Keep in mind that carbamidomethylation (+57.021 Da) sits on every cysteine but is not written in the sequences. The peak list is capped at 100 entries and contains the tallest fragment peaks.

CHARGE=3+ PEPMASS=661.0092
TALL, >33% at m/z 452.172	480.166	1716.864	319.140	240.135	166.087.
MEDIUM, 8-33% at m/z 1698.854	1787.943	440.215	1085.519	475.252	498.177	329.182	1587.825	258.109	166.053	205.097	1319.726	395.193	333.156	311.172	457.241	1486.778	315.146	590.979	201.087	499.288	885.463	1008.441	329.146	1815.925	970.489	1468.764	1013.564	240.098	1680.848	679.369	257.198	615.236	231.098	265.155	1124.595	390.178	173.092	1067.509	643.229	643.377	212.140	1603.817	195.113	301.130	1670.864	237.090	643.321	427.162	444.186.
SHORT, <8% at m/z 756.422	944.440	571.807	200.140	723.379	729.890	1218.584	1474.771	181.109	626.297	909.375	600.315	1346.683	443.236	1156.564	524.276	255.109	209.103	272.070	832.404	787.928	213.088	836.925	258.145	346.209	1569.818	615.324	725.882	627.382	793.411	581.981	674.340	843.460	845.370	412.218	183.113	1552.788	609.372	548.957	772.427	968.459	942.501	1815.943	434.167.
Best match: [Acetyl]-AEKKKEEKESKETEVF
Conf.: 45%
Other possibilities: AEKK[Acetyl]KEEKESKETEVF (confidence 40%); AEKKK[Acetyl]EEKESKETEVF (confidence 15%)
Protein's organism: Caenorhabditis elegans
Neutral mass: 1980.006 Da
Marked peaks, assuming the first: y1 (166.087) | y2 (265.155) | b7²⁺ (443.236) | b4 (499.288) | b9²⁺ (571.807) | b5-H2O (609.372) | b10²⁺ (615.324) | b5 (627.382) | b11²⁺ (679.369) | b6 (756.422) | b7 (885.463) | y8 (968.459) | b8 (1013.564) | b9-H2O (1124.595) | b12-H2O (1468.764) | b12 (1486.778) | b13-H2O (1569.818) | b13 (1587.825) | b14-H2O (1698.854) | b14 (1716.864) | a15 (1787.943) | b15 (1815.925)

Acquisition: Sample species: Caenorhabditis elegans. Sample conditions: strain: syp-4::ha(ie29); gfp::cosa-1(meIs8); genotype: HA-tagged SYP-4, GFP-tagged COSA-1; material: meiotic nuclei from germline; time: young adult (48 hours after L1); medium: peptone-enriched nematode growth medium with E. coli OP50; treatment: bait: anti-HA antibody (SYP-4::HA); extract: anti-HA immunoprecipitation, in-gel digestion. Enzyme: chymotrypsin.